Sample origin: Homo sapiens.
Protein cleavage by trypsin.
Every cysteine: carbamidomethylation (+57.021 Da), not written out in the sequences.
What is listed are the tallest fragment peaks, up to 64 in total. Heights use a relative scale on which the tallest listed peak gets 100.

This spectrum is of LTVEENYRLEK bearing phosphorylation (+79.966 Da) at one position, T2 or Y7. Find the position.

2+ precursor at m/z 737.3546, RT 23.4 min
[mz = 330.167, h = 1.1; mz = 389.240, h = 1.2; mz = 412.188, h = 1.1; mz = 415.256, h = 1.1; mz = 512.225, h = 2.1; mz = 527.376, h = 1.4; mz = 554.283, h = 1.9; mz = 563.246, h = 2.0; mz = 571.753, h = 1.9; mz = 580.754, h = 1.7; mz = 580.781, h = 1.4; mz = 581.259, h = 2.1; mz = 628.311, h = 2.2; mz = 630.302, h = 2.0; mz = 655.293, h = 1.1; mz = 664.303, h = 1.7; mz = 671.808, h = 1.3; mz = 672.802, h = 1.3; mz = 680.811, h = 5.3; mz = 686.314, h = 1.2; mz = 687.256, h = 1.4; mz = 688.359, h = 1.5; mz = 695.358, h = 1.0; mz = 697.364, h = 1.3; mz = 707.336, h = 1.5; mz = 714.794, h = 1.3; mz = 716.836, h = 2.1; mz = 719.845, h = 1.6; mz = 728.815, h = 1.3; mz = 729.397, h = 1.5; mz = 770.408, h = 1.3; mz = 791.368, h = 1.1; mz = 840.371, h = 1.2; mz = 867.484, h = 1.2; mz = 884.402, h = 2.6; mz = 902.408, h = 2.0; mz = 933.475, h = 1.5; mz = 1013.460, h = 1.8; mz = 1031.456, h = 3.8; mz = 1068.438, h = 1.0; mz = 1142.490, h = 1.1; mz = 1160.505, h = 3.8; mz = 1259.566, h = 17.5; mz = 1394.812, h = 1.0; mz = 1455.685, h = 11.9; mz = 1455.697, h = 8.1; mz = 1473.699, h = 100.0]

The site of modification is Y7; the peptide is LTVEENY(ph)RLEK. Fits Y7, not T2: y(7) at 1031.456, y(8) at 1160.505 and y(9) at 1259.566.

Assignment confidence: 99%
Annotation: {"int. TVE": 330.167, "y(3)": 389.240, "b(5)-H2O": 554.283, "y(8)-H2O^2+": 571.753, "y(8)^2+": 580.754, "y(8)^2+ isotope": 581.259, "b(10)-H2O^2+": 655.293, "b(10)^2+": 664.303, "y(10)-H2O^2+": 671.808, "y(10)^2+": 680.811, "precursor-H3PO4^2+": 688.359, "y(6)-H2O": 884.402, "y(6)": 902.408, "y(7)": 1031.456, "b(8)-NH3": 1068.438, "y(8)-H2O": 1142.490, "y(8)": 1160.505, "y(9)": 1259.566, "precursor": 1473.699}